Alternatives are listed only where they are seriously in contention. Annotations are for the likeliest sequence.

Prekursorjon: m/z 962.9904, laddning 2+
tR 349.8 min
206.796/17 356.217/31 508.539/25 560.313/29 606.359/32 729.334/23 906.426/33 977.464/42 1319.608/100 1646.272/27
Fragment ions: 560.313 is y6, 906.426 is y10, 977.464 is y11, 1319.608 is y15, 356.217 is b3, 606.359 is b5
Top hit: LLELHGEGVASSGDAGSAVR (0.90)
Modifications: none; Calculated monoisotopic mass: 1923.9650 Da; Precursor error: +0.6 ppm; Explained intensity: 74%; Bonds covered: 5 of 19; Precursor neutral mass: 1923.966 Da; Residues whose order the peaks leave open: L1-E3, L4-H5, G6-V9, S11-D14, A15-R20

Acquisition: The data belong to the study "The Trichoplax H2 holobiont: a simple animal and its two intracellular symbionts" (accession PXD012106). Source species: Trichoplax sp. H2. The sample: material: whole animals. Enzyme: trypsin. The measurements used Q Exactive as the mass spectrometer and HCD for fragmentation.